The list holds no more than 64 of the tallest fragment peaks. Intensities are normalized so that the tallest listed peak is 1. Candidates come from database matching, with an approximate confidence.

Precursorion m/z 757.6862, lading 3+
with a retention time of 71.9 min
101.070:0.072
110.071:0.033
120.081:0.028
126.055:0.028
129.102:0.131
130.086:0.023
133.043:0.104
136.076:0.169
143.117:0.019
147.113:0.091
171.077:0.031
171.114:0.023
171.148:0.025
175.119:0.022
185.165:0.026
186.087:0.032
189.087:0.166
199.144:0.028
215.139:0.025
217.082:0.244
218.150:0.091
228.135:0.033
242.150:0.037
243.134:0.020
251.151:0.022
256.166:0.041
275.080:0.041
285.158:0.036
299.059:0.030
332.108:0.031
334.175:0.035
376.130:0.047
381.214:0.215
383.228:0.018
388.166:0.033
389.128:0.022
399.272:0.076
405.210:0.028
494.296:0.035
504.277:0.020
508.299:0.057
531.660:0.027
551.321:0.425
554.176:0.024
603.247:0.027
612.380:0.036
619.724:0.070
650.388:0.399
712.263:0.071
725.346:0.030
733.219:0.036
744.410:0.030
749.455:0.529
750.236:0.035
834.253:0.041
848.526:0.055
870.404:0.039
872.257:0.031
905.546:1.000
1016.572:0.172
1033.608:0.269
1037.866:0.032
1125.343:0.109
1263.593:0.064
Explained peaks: y1 = 147.113, y2 = 218.150, y3 = 381.214, y4 = 494.296, y5 = 551.321, y6 = 650.388, y7 = 749.455, y8 = 848.526, y9 = 905.546, y10 = 1033.608, b2 = 217.082, b3 = 332.108, b4 = 389.128, b7 = 750.236, y1-H2O = 129.102, y1-NH3 = 130.086, y10-NH3 = 1016.572, b8-NH3 = 834.253, a2 = 189.087, int(GL-CO) = 143.117, int(GL) = 171.114, int(VV-CO) = 171.148, int(QG) = 186.087, int(VV) = 199.144, int(NL) = 228.135, int(LQ) = 242.150, int(GVV) = 256.166, int(C[Carbamidomethyl]N) = 275.080, int(QGV) = 285.158, int(GLY) = 334.175, int(C[Carbamidomethyl]NT) = 376.130, int(C[Carbamidomethyl]NL) = 388.166, int(GLYA) = 405.210, immonium Q = 101.070, immonium C(cam) = 133.043, immonium Y = 136.076
Ranking:
* SEDGSC[Carbamidomethyl]NTC[Carbamidomethyl]NLQGVVVGLYAK [0.99]
Modified residues: carbamidomethylation on C6 and carbamidomethylation on C9
Elemental formula: C93H151N27O35S2
Monoisotopic mass: 2270.0307 Da
Explained intensity: 82%
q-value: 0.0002
From protein: Cytosol aminopeptidase (S-Lap8, Q7K5K9)
Position in protein: 39-59
Protein's organism: Drosophila melanogaster
Order not fixed by the main ion series: S1-E2, S5-N7, T8-L11

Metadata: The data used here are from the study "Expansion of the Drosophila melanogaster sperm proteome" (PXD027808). The material is from Drosophila melanogaster. Digestion enzyme: trypsin. The instrument in this experiment was Q Exactive.